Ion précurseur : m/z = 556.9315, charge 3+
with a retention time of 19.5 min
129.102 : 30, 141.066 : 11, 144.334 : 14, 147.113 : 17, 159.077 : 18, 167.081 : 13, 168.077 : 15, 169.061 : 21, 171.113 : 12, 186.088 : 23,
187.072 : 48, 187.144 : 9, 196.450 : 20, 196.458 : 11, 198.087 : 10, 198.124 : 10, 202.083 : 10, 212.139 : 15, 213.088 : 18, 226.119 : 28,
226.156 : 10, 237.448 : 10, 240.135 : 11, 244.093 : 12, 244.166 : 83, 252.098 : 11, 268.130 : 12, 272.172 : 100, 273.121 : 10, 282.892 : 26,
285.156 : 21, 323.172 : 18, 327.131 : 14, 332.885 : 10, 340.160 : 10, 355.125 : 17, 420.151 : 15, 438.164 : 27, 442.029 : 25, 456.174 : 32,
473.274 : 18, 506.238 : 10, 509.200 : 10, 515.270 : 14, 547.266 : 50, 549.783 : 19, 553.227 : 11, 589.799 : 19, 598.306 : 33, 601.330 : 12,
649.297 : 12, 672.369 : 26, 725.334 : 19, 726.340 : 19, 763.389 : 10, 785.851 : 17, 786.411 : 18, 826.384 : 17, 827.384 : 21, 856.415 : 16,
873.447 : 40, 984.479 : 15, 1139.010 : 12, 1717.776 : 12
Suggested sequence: EGGETPPQSNAQTQPK
Posterior probability: 99%
Lower-ranked matches: none
Modifications: none | Calculated mass: 1667.7751 Da | Error: -1.4 ppm | Share of listed intensity explained: 43% | Bonds covered: 11 of 15 | Protein: LIM domain and actin binding 1a (lima1a, A0A671V811) | Precursor neutral mass: 1667.773 Da
What each peak is:
mz,ion
129.102,y1-H2O+
147.113,y1+
159.077,a2+
169.061,b2-H2O+
187.072,b2+
226.156,y2-H2O+
244.093,b3+
244.166,y2+
273.121,internal-SNA
323.172,internal-PPQ
355.125,b4-H2O+
456.174,b5-H2O+
473.274,y4+
549.783,y10++
553.227,b6-H2O+
589.799,y11-NH3++
598.306,y11++
601.330,y5+
672.369,y6+
786.411,y7+
856.415,y8-NH3+
873.447,y8+
984.479,y9-NH3+

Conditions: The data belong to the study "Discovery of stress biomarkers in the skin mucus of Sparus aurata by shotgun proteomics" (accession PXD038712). Derived from Sparus aurata. Sample details: material: skin mucus; treatment: hypoxia. Protein digestion was performed with trypsin. MS instrument: Q Exactive.